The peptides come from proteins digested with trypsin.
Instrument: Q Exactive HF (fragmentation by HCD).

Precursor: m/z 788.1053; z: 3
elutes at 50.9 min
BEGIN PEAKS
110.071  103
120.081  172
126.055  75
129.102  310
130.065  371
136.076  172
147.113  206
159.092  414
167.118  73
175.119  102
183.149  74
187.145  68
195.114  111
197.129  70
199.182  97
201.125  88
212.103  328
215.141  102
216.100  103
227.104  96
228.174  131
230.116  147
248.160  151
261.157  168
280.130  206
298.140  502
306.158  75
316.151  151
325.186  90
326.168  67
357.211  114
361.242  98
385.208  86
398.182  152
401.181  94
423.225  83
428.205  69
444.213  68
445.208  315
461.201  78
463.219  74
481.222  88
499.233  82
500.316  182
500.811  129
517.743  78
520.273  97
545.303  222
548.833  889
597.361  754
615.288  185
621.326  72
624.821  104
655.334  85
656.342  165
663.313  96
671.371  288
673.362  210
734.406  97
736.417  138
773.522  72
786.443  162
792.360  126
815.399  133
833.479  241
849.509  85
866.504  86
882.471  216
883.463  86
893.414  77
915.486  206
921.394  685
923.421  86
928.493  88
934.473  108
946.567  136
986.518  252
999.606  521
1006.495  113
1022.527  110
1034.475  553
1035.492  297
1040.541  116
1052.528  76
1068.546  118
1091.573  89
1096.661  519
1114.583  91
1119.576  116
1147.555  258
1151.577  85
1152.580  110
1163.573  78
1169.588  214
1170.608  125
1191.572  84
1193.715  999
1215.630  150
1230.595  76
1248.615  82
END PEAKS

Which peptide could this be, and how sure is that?
  VKEVSQPNWTPPPEVTLVLTK (firm, 99%)

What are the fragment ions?
m/z 129.102: y1-H2O+
m/z 147.113: y1+
m/z 159.092: imm W
m/z 228.174: b2+
m/z 248.160: y2+
m/z 298.140: internal-EVS-H2O
m/z 316.151: internal-EVS
m/z 326.168: internal-PEV
m/z 357.211: b3+
m/z 361.242: y3+
m/z 398.182: internal-PNW
m/z 423.225: internal-PPEV
m/z 499.233: internal-PNWT
m/z 520.273: internal-PPPEV
m/z 548.833: y10++
m/z 597.361: y11++
m/z 621.326: internal-PPPEVT
m/z 624.821: b11-H2O++
m/z 671.371: b6+
m/z 773.522: y7+
m/z 882.471: b8+
m/z 999.606: y9+
m/z 1068.546: b9+
m/z 1096.661: y10+
m/z 1151.577: b10-H2O+
m/z 1152.580: b10-NH3+
m/z 1169.588: b10+
m/z 1193.715: y11+
Apparently also in the isolation window: ERDVYEELLTQAEIQGNINK (3+, m/z 788.06): y2+ 261.157, y5+ 545.303, b5+ 663.313, y6+ 673.362, y7+ 786.443, y8+ 915.486, b7+ 921.394, b8+ 1034.475, y10+ 1114.583, b9+ 1147.555, y11+ 1215.630, b10+ 1248.615